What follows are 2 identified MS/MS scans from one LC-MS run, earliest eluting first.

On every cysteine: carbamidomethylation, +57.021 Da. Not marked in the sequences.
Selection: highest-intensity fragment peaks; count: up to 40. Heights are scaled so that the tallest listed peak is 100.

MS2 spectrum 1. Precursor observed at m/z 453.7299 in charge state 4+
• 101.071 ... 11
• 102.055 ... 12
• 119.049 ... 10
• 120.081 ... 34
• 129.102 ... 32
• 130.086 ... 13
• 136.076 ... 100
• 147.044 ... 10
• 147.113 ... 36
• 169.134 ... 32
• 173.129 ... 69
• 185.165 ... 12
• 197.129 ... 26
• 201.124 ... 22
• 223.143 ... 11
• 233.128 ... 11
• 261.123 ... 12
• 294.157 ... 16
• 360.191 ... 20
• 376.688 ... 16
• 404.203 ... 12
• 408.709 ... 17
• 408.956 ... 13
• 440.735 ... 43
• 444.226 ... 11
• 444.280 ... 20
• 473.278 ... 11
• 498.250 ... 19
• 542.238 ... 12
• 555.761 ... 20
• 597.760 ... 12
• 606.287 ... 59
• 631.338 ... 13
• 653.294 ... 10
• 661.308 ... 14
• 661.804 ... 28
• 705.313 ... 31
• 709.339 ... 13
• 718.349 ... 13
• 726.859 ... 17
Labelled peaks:
101.071: immonium Q
102.055: immonium E
129.102: y1-H2O
130.086: y1-NH3
136.076: immonium Y
147.113: y1
169.134: internal PV-CO
197.129: internal PV
233.128: a2
261.123: b2
294.157: y6 3+
360.191: b3
440.735: y6 2+
473.278: b4
498.250: y7 2+
555.761: y8 2+
606.287: y9 2+
661.308: y10-H2O 2+
661.804: y10-NH3 2+
718.349: y11-NH3 2+
726.859: y11 2+
Top hit: YPVIQTDDERERYK
Confidence in the match: confident, 99%
Calculated mass: 1810.8850 Da
Cleavages seen: 8 of 13
Order taken from the database: Y1-P2, E9-Y13

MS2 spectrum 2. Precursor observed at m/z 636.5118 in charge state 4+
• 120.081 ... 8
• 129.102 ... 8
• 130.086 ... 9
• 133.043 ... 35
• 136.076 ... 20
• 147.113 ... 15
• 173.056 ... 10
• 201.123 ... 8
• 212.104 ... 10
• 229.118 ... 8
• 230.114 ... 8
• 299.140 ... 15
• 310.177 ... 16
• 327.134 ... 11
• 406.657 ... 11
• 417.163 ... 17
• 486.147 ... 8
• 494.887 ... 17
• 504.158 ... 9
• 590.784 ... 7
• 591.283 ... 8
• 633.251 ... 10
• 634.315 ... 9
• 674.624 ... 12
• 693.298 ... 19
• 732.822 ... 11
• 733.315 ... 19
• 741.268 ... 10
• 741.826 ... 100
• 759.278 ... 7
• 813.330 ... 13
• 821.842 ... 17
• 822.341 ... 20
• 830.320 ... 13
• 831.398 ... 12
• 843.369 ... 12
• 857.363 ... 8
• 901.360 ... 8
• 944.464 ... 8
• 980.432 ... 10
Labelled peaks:
120.081: immonium F
129.102: y1-H2O
130.086: y1-NH3
133.043: immonium C(cam)
136.076: immonium Y
147.113: y1
173.056: b2
212.104: internal PN
230.114: internal GTA
310.177: y2
486.147: b5-H2O
494.887: y13 3+
504.158: b5
693.298: y12 2+
732.822: y13-H2O 2+
733.315: y13-NH3 2+
741.268: b8-H2O
741.826: y13 2+
759.278: b8
813.330: y14-NH3 2+
821.842: y14 2+
822.341: y14 2+ 13C
830.320: b9
843.369: y7
857.363: y15 2+
901.360: b10
980.432: y8
Top hit: DGSDEPGTAACPNGSFHCTNTGYK
Confidence in the match: probable, 90%
Calculated mass: 2542.0125 Da
Cleavages seen: 11 of 23
Order taken from the database: D1-G2, S3-E5, P6-T8, N13-F16, C18-G22

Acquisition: The biological source of the sample is Homo sapiens. Sample details: material: colorectal tissue, microdissected cells (FFPE); clinical group: adenoma. Protein cleavage by trypsin. Fragmentation = HCD.